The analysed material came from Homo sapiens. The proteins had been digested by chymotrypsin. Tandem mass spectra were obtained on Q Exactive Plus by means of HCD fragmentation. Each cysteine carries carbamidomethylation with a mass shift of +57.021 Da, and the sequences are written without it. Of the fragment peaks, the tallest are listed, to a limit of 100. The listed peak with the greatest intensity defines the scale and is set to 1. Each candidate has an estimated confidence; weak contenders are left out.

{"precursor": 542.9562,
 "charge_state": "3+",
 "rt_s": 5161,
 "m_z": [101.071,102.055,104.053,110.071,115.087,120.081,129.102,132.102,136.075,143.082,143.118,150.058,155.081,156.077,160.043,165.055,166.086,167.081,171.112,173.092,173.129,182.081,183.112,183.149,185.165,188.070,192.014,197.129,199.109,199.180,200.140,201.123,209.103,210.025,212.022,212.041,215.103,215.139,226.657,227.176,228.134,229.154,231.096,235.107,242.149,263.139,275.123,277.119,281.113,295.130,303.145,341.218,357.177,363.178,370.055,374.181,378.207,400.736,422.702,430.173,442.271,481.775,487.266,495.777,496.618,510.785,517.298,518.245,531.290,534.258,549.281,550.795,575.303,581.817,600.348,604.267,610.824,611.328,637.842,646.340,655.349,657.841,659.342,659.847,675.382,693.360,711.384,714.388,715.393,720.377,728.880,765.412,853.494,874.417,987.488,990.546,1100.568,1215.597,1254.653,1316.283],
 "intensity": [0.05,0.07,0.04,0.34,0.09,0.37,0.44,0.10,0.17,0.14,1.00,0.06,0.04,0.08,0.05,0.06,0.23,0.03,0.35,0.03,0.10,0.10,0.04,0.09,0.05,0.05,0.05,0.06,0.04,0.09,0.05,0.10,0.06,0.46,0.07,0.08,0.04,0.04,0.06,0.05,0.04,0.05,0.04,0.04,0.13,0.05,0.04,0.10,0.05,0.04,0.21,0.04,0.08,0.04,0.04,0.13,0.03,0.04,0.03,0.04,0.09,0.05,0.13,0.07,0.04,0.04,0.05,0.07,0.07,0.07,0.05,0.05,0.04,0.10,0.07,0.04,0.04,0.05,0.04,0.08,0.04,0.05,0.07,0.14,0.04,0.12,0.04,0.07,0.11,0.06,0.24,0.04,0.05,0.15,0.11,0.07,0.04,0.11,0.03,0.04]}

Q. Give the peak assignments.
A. a(2) = 143.118, immonium F = 120.081, b(2) = 171.112, immonium H = 110.071, y(13)²⁺ = 728.880, y(1) = 166.086, y(7) = 874.417, b(3) = 242.149, y(12)²⁺ = 693.360, y(8) = 987.488, y(10) = 1215.597, y(2)-H2O = 277.119, internal AAVD = 357.177, immonium E = 102.055, y(13)-NH3²⁺ = 720.377, y(11)²⁺ = 657.841, y(9)²⁺ = 550.795, internal LLN = 341.218, y(2) = 295.130, y(9) = 1100.568, y(5) = 604.267

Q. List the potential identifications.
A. AVAAVDLLNRHATEF - firm

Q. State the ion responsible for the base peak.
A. The ion at m/z 143.118 is a(2), corresponding to the first 2 residues (AV), charge 1+, minus CO.

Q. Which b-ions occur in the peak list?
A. b2 and b3.

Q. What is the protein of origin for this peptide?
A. Transforming growth factor-beta receptor-associated protein 1 (TGFBRAP1, Q8WUH2), residues 734 to 748.